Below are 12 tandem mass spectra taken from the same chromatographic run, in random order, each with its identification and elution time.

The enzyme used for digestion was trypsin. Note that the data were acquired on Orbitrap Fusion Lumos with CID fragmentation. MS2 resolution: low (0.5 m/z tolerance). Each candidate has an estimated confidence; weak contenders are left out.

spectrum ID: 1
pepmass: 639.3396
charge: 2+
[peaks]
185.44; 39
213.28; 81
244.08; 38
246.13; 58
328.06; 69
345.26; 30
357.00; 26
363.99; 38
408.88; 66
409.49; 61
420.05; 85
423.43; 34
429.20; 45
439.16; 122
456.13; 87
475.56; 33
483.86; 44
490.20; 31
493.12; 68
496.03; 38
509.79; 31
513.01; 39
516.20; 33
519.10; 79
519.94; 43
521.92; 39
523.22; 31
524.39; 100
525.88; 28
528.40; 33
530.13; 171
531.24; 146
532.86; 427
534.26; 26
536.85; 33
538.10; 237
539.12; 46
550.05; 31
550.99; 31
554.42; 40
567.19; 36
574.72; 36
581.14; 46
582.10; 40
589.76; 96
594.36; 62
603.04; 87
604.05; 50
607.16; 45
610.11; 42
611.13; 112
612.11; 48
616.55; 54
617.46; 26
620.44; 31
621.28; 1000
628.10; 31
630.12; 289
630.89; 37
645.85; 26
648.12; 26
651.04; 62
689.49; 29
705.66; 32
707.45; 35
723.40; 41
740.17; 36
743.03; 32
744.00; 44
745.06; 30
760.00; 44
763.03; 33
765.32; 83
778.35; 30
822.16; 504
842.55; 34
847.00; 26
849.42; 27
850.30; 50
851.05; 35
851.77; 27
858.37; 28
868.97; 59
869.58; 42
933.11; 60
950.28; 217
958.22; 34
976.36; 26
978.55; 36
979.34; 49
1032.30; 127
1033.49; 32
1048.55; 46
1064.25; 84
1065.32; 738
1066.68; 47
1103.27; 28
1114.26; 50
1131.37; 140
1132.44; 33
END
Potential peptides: {"VLDQGNIEYVK": "99%"}
Fragment matches:
246.13	y2 +VK
538.10	y4 +EY
765.32	y6 +NI
822.16	y7 +G
950.28	y8 +Q
1065.32	y9 +D
532.86	y9 2+
589.76	y10 2+ +L
328.06	b3 +VLD
456.13	b4 +Q
513.01	b5 +G
740.17	b7 +NI
1032.30	b9 +EY
1131.37	b10 +V
439.16	b4-NH3
496.03	b5-NH3
610.11	b6-NH3
630.12	p-H2O 2+
539.12	y4 iso1
1033.49	b9 iso1
1132.44	b10 iso1
Eluted at 34.4 min

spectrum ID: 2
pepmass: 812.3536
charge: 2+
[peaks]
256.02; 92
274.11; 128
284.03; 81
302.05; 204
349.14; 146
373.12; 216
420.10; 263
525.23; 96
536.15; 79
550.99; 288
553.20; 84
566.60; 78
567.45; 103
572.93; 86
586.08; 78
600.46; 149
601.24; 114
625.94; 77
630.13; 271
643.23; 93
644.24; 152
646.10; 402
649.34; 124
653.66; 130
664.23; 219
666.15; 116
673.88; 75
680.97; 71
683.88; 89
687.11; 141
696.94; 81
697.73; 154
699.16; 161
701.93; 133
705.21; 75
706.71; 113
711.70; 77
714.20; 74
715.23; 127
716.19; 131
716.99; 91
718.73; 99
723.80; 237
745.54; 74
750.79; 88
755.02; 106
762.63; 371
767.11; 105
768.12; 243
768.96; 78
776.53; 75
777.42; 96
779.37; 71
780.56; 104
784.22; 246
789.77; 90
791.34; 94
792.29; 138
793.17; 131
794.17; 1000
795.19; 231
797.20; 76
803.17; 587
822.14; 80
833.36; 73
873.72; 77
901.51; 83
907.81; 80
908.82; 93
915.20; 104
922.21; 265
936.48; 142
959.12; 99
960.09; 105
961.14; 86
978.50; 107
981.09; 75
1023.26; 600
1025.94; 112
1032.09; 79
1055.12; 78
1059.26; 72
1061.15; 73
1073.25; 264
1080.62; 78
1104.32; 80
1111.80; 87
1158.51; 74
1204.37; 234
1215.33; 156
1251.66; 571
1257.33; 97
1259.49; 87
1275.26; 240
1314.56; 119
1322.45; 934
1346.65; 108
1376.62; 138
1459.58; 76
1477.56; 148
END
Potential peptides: {"DWAC[+125.0477]TEELMATTK": "99%"}
Fragment matches:
349.14	y3 +TTK
420.10	y4 +A
550.99	y5 +M
664.23	y6 +L
922.21	y8 +EE
1023.26	y9 +T
1251.66	y10 +C[+125.0477]
1322.45	y11 +A
302.05	b2 +DW
373.12	b3 +A
701.93	b5 +C[+125.0477]T
960.09	b7 +EE
1073.25	b8 +L
1204.37	b9 +M
1275.26	b10 +A
1477.56	b12 +TT
284.03	b2-H2O
1055.12	b8-H2O
1257.33	b10-H2O
1459.58	b12-H2O
274.11	a2
803.17	p-H2O 2+
Eluted at 87.7 min

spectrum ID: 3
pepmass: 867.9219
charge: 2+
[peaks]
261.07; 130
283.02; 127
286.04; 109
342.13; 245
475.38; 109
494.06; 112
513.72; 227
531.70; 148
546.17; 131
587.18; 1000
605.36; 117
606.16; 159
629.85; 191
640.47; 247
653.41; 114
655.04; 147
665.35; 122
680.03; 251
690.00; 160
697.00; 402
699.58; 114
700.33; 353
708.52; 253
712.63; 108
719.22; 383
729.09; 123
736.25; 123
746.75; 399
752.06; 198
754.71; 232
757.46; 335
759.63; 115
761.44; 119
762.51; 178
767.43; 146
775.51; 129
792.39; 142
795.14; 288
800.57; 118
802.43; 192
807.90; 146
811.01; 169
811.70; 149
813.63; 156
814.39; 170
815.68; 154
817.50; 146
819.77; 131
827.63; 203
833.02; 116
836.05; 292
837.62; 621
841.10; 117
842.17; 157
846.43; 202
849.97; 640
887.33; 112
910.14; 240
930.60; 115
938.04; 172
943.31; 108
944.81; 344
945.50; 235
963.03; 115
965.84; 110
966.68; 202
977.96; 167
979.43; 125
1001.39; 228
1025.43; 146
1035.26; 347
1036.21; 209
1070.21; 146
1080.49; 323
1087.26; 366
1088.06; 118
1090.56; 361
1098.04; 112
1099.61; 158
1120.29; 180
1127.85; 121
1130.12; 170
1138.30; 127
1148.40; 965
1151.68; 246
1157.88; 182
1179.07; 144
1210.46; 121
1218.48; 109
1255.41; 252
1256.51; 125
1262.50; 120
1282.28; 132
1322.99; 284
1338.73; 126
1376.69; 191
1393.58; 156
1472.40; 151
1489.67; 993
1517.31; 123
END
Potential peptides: {"LC[+125.0477]IEANEHLPEDVK": "99%"}
Fragment matches:
587.18	y5
700.33	y6 +L
837.62	y7 +H
1080.49	y9 +NE
1151.68	y10 +A
1393.58	y12 +IE
342.13	b2 +LC[+125.0477]
1035.26	b8
1148.40	b9 +L
1489.67	b12 +PED
1036.21	b8 iso1
Eluted at 56.7 min

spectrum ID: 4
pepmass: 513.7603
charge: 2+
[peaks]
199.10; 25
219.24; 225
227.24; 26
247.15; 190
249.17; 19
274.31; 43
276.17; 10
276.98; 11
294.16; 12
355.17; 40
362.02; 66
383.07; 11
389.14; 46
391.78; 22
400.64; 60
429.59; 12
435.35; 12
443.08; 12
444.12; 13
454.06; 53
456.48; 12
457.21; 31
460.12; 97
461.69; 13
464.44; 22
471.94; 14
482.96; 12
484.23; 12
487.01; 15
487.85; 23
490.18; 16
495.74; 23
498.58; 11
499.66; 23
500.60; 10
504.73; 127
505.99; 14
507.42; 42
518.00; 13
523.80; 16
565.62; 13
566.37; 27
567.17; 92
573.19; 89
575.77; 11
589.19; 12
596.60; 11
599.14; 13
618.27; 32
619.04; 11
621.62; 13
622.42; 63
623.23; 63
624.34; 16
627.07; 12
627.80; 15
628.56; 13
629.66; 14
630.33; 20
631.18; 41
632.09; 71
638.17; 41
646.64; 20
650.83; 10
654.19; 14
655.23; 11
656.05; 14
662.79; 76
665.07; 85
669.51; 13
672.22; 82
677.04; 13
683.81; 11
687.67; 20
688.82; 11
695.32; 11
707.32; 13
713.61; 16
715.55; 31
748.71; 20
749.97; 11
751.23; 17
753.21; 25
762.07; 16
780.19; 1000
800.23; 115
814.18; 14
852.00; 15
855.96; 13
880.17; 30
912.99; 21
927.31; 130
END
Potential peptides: {"VFDFELEK": "99%"}
Fragment matches:
389.14	y3 +LEK
665.07	y5 +FE
780.19	y6 +D
927.31	y7 +F
247.15	b2 +VF
362.02	b3 +D
638.17	b5 +FE
880.17	b7 +LE
504.73	p-H2O 2+
Eluted at 60.5 min

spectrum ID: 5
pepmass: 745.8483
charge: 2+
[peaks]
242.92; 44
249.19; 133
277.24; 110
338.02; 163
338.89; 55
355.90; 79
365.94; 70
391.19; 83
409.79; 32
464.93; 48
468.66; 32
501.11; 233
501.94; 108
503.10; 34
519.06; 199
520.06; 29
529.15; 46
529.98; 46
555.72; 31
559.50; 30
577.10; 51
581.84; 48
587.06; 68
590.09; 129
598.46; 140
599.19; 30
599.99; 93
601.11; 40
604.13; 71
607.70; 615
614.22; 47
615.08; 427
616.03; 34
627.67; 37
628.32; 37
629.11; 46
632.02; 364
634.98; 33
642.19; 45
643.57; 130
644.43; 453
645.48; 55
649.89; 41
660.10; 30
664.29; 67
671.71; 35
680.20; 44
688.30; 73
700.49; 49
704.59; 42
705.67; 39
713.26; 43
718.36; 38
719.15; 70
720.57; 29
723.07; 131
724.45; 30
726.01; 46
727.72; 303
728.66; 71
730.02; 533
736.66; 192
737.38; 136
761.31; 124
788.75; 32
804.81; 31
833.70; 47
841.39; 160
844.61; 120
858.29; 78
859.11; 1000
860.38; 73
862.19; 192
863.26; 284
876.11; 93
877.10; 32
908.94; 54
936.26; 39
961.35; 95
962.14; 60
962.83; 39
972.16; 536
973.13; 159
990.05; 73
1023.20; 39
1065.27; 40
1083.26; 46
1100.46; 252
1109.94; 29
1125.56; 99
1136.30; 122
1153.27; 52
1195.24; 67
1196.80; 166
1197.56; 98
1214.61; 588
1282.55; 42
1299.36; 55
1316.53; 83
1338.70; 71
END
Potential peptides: {"YLNQLEDNYYR": "99%"}
Fragment matches:
338.02	y2 +YR
615.08	y4 +NY
730.02	y5 +D
859.11	y6 +E
972.16	y7 +L
1100.46	y8 +Q
1214.61	y9 +N
607.70	y9 2+
391.19	b3 +YLN
519.06	b4 +Q
632.02	b5 +L
761.31	b6 +E
876.11	b7 +D
1153.27	b9 +NY
1316.53	b10 +Y
1083.26	y8-NH3
614.22	b5-H2O
858.29	b7-H2O
1136.30	b9-NH3
1299.36	b10-NH3
501.11	y3 or b4-H2O
736.66	p-H2O 2+
520.06	b4 iso1
616.03	y4 iso1
877.10	b7 iso1
973.13	y7 iso1
Eluted at 42.9 min

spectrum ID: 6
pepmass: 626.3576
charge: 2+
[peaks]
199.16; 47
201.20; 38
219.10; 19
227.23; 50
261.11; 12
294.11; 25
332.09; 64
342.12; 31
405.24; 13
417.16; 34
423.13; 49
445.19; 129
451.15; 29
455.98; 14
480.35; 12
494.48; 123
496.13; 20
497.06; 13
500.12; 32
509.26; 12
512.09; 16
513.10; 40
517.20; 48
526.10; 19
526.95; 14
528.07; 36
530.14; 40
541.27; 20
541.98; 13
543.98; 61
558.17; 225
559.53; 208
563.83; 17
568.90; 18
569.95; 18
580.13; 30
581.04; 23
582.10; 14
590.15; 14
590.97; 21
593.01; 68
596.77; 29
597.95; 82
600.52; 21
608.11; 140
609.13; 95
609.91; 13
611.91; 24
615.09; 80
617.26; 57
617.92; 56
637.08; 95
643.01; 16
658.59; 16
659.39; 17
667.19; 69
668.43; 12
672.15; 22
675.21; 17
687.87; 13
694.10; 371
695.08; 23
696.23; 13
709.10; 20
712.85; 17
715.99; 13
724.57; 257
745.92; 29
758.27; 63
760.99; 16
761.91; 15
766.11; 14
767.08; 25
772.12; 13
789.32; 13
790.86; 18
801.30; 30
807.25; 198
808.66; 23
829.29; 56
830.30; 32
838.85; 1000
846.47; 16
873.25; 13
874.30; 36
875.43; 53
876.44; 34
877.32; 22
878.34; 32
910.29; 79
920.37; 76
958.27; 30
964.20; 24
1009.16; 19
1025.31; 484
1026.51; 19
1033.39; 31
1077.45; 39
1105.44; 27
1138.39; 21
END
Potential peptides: {"AFLILGGEYLR": "99%"}
Fragment matches:
451.15	y3 +YLR
580.13	y4 +E
637.08	y5 +G
694.10	y6 +G
807.25	y7 +L
920.37	y8 +I
1033.39	y9 +L
332.09	b3 +AFL
445.19	b4 +I
558.17	b5 +L
615.09	b6 +G
672.15	b7 +G
801.30	b8 +E
964.20	b9 +Y
1077.45	b10 +L
417.16	a4
695.08	y6 iso1
Eluted at 98.0 min

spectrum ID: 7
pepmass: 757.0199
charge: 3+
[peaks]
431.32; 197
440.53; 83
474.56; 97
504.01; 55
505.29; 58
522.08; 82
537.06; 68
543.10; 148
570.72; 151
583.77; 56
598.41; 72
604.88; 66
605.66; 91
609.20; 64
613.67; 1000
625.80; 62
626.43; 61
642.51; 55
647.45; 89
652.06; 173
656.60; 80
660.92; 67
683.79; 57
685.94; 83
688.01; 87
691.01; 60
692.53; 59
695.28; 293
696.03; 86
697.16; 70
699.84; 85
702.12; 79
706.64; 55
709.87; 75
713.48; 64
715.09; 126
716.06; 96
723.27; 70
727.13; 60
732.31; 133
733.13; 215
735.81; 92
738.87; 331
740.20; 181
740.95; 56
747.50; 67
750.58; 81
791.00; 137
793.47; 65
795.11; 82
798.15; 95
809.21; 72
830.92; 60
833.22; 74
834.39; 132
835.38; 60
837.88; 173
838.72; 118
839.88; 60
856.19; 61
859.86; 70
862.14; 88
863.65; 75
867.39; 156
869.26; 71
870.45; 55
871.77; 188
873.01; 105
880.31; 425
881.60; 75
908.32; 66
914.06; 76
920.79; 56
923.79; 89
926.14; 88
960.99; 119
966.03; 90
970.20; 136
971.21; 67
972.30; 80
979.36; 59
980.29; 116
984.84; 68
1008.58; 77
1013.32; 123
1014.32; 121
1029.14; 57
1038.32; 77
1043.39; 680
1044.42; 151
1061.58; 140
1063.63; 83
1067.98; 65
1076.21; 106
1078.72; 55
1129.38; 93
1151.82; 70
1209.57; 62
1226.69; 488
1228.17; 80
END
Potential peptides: {"HYVMTTFYPYQWDLNYK": "99%"}
Fragment matches:
1129.38	y8
1226.69	y9 +P
613.67	y9 2+
695.28	y10 2+ +Y
984.84	y15 2+
733.13	b6
880.31	b7 +F
1043.39	b8 +Y
522.08	b8 2+
570.72	b9 2+ +P
980.29	b15 2+
652.06	y5 or b10 2+
1044.42	b8 iso1
Eluted at 96.6 min

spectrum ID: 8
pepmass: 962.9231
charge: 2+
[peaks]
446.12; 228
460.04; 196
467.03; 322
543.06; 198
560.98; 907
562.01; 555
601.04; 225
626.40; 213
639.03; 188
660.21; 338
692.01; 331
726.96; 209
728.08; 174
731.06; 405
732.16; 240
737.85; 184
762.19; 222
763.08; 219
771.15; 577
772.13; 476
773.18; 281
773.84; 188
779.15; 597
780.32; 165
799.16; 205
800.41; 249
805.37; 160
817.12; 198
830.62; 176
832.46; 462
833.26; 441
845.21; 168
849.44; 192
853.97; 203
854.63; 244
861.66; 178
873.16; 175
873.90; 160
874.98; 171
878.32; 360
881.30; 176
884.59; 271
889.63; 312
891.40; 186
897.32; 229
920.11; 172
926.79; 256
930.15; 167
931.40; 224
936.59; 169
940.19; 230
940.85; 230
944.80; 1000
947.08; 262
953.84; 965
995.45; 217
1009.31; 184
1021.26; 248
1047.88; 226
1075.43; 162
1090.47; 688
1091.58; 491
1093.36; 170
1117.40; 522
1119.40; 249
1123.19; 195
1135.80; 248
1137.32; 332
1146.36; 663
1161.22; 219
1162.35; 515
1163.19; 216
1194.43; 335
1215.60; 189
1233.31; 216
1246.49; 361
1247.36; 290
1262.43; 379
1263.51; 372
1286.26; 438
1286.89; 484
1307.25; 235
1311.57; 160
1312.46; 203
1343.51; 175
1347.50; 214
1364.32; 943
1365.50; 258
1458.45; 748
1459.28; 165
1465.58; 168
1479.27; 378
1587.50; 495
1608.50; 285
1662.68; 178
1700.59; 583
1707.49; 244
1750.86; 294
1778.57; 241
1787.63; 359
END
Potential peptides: {"HSIEGDYNMVSMDEVAK": "99%"}
Fragment matches:
446.12	y4
560.98	y5 +D
692.01	y6 +M
779.15	y7 +S
878.32	y8 +V
1009.31	y9 +M
1123.19	y10 +N
1286.26	y11 +Y
1458.45	y13 +GD
1587.50	y14 +E
1700.59	y15 +I
1787.63	y16 +S
467.03	b4
639.03	b6 +GD
1146.36	b10
1233.31	b11 +S
1364.32	b12 +M
1479.27	b13 +D
1608.50	b14 +E
1707.49	b15 +V
1778.57	b16 +A
543.06	y5-H2O
762.19	y7-NH3
953.84	p-H2O 2+
780.32	y7 iso1
1365.50	b12 iso1
1459.28	y13 iso1
Eluted at 52.4 min

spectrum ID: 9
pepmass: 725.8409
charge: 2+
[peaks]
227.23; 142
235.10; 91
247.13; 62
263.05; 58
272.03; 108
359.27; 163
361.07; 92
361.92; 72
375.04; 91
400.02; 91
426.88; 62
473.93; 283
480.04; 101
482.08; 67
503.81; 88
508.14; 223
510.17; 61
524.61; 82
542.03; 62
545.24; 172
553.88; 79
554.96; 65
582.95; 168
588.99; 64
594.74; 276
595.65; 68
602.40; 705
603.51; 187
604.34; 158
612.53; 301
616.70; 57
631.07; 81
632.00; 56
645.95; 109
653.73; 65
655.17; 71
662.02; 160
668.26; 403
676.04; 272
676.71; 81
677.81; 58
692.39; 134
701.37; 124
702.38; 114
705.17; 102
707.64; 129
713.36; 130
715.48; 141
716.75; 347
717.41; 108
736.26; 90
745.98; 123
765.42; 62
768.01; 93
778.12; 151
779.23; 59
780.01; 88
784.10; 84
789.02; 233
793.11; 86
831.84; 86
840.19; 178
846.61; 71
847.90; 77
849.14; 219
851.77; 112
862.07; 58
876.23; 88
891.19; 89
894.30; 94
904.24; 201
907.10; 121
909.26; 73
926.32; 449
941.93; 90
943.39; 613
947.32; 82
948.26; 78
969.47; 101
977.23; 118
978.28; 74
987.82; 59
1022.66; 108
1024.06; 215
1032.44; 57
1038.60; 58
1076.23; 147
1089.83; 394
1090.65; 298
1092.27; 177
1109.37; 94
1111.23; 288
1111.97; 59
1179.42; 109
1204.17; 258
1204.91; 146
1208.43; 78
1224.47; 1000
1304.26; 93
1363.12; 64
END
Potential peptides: {"VFNFC[+125.0477]IQDSPR": "99%"}
Fragment matches:
272.03	y2 +PR
359.27	y3 +S
473.93	y4 +D
602.40	y5 +Q
943.39	y7 +C[+125.0477]I
247.13	b2 +VF
361.07	b3 +N
508.14	b4 +F
736.26	b5 +C[+125.0477]
849.14	b6 +I
977.23	b7 +Q
1092.27	b8 +D
1179.42	b9 +S
926.32	y7-NH3
716.75	p-H2O 2+
603.51	y5 iso1
978.28	b7 iso1
Eluted at 79.8 min

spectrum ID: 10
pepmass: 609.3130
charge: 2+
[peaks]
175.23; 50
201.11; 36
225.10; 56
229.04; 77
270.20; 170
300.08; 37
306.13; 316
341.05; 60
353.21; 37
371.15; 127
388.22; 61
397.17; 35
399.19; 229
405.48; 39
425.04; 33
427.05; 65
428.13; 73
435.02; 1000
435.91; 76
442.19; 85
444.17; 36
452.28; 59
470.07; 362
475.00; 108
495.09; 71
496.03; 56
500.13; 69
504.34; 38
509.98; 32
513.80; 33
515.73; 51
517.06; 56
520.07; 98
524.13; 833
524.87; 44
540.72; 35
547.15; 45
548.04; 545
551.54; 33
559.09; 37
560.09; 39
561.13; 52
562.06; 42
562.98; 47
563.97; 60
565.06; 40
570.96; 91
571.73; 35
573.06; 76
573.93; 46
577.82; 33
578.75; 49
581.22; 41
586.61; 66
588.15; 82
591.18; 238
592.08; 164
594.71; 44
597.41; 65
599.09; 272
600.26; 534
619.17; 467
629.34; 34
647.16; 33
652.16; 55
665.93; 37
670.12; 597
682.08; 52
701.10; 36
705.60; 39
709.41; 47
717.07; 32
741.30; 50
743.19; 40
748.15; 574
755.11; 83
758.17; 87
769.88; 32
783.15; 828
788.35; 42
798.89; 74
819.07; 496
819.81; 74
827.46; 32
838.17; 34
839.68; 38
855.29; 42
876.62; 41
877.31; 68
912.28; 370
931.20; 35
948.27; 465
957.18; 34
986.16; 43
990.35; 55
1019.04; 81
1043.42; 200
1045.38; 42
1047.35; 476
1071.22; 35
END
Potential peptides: {"AVVEAEAIEMR": "99%"}
Fragment matches:
306.13	y2 +MR
435.02	y3 +E
548.04	y4 +I
619.17	y5 +A
748.15	y6 +E
819.07	y7 +A
948.27	y8 +E
475.00	y8 2+
1047.35	y9 +V
524.13	y9 2+
270.20	b3 +AVV
399.19	b4 +E
470.07	b5 +A
599.09	b6 +E
670.12	b7 +A
783.15	b8 +I
912.28	b9 +E
1043.42	b10 +M
931.20	y8-NH3
581.22	b6-H2O
652.16	b7-H2O
371.15	a4
442.19	a5
600.26	p-H2O 2+
435.91	y3 iso1
Eluted at 40.6 min

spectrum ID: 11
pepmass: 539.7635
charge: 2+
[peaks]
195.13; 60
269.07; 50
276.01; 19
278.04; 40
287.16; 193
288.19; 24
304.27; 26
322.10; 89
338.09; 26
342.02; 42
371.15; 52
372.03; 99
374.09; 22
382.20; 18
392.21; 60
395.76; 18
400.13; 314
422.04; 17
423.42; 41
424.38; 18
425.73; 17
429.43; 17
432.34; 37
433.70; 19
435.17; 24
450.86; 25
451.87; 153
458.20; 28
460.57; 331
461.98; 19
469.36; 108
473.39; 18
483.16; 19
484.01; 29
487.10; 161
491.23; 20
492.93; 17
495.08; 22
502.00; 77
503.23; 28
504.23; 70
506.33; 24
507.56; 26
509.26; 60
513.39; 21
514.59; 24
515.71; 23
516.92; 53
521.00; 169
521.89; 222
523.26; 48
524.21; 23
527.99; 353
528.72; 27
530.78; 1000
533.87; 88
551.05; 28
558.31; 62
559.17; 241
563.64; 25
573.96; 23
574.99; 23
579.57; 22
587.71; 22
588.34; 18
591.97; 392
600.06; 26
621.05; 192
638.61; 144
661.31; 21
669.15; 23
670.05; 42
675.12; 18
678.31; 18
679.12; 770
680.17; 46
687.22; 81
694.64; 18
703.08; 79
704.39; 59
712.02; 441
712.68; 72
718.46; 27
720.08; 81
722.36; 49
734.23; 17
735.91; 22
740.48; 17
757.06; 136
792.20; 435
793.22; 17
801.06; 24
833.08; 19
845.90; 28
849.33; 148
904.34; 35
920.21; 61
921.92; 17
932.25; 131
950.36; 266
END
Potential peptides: {"ASQLSAENMK": "99%"}
Fragment matches:
278.04	y2 +MK
521.00	y4 +EN
591.97	y5 +A
679.12	y6 +S
792.20	y7 +L
920.21	y8 +Q
460.57	y8 2+
400.13	b4
487.10	b5 +S
687.22	b7 +AE
932.25	b9 +NM
374.09	y3-H2O
269.07	b3-H2O
669.15	b7-H2O
372.03	a4
530.78	p-H2O 2+
680.17	y6 iso1
793.22	y7 iso1
Eluted at 9.5 min

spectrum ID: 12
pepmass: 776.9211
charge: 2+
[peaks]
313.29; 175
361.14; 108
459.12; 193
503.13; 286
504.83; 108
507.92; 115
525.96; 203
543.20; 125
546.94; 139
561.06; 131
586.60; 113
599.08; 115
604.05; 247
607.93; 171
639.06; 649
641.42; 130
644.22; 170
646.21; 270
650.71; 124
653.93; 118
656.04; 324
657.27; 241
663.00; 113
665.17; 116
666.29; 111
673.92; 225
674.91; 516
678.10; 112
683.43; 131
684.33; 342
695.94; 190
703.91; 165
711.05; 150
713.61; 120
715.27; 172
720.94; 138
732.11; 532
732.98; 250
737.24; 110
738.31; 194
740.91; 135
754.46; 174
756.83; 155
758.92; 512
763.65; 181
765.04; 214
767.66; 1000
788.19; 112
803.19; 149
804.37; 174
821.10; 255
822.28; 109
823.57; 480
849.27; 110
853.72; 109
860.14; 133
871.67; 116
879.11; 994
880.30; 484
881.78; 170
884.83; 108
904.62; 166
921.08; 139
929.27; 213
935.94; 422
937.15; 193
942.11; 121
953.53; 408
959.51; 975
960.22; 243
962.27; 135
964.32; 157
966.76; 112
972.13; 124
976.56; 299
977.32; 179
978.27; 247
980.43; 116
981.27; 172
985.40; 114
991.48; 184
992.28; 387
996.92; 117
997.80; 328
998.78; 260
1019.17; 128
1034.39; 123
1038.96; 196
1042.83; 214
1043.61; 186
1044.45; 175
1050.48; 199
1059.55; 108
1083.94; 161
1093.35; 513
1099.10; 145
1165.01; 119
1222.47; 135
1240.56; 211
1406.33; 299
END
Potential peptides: {"QALFTIFGATGDLAK": "98%"}
Fragment matches:
503.13	y5
604.05	y6 +T
674.91	y7 +A
732.11	y8 +G
879.11	y9 +F
992.28	y10 +I
1093.35	y11 +T
1240.56	y12 +F
561.06	b5
821.10	b7 +IF
1050.48	b10 +GAT
1406.33	b14
656.04	b6-H2O
803.19	b7-H2O
860.14	b8-H2O
646.21	a6
1222.47	b12 or y12-H2O
767.66	p-H2O 2+
732.98	y8 iso1
822.28	b7 iso1
880.30	y9 iso1
Eluted at 108.3 min